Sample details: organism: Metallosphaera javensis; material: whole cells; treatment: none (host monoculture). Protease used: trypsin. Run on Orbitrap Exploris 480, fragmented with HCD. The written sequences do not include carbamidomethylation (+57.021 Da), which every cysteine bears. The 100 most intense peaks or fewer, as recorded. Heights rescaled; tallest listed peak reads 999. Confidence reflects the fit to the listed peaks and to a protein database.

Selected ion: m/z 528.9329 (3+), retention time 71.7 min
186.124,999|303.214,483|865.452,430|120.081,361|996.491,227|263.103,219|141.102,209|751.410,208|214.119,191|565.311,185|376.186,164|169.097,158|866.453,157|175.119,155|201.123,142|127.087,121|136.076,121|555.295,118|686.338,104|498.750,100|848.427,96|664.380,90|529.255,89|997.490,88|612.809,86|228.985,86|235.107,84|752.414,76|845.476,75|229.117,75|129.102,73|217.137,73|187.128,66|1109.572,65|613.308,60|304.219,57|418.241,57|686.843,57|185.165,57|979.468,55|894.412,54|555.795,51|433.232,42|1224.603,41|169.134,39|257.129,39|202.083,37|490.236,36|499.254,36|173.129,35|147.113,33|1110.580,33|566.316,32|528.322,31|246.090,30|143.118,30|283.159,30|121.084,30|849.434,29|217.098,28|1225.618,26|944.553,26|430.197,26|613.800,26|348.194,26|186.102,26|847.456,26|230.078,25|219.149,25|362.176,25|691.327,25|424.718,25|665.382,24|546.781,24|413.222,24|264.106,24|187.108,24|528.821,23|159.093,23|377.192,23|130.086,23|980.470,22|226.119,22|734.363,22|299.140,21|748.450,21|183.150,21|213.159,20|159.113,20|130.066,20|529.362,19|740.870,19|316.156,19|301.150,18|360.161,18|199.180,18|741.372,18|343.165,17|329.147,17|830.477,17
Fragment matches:
ion	m/z
y1	175.119
y2	303.214
y3	418.241
y4	565.311
y4^2	283.159
y5	664.380
y6	751.410
y7	865.452
y7^2	433.232
y8	996.491
y8^2	498.750
y9	1109.572
y9^2	555.295
y10	1224.603
y10^2	612.809
y11^2	686.338
b2	214.119
y7-NH3	848.427
y7-NH3^2	424.718
y8-NH3	979.468
y8-NH3^2	490.236
y9-NH3^2	546.781
a2	186.124
internal SV-CO	159.113
internal SV-H2O	169.097
internal SV	187.108
internal DL-CO	201.123
internal NS	202.083
internal DL	229.117
internal FD-CO	235.107
internal MN	246.090
internal FD	263.103
internal NSV	301.150
internal DLM	360.161
internal FDL	376.186
immonium F	120.081
immonium F isotope	121.084
a2 isotope	187.128
internal FD isotope	264.106
y2 isotope	304.219
internal FDL isotope	377.192
y8^2 isotope	499.254
y9^2 isotope	555.795
y4 isotope	566.316
y10^2 isotope	613.308
y5 isotope	665.382
y11^2 isotope	686.843
y6 isotope	752.414
y7-NH3 isotope	849.434
y7 isotope	866.453
y8-NH3 isotope	980.470
y8 isotope	997.490
y9 isotope	1110.580
Suggested sequence: NVFDLMNSVFDKR
Posterior probability: 0.99
Not ruled out: none close
Mods: none | Chemical formula: C70H109N19O21S | Calculated mass: 1583.7766 Da | Mass error: +0.2 ppm | Bonds covered: 11 of 12 | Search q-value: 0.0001 | Observed mass: 1583.777 Da | Residues the ladder does not order: N1-V2